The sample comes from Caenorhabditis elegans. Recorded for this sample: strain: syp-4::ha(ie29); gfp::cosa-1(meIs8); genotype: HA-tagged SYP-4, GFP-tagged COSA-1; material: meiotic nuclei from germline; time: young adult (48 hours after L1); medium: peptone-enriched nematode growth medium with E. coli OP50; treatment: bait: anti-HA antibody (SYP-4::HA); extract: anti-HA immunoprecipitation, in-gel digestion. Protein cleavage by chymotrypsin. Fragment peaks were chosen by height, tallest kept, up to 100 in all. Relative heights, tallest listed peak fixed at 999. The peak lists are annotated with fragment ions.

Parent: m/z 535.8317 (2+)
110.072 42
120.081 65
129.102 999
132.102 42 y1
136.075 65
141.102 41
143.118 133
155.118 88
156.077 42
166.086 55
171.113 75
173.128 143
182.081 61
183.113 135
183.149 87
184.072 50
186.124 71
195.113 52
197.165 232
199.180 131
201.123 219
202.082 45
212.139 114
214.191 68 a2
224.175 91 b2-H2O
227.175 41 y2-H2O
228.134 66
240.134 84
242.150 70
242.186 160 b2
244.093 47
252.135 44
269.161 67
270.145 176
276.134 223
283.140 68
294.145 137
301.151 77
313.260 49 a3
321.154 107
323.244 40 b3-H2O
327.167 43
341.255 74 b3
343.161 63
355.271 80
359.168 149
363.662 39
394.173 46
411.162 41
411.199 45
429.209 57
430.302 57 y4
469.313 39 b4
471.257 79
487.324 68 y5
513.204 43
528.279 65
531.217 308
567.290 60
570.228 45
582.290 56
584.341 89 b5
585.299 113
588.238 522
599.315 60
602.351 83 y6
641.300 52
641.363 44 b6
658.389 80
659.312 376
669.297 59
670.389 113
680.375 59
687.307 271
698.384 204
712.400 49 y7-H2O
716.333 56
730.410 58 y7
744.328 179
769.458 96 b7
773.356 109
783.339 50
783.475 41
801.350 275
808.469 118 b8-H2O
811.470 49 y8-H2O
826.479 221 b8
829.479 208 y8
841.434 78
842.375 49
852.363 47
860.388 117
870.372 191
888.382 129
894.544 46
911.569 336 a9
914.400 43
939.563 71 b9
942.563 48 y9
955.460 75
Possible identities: {"KIVQDGKGIL": "confident"}
Modifications: none | Formula: C48H87N13O14 | Calculated monoisotopic mass: 1069.6495 Da | Cleavages seen: 9 of 9 | Measured neutral mass: 1069.649 Da | Order taken from the database: none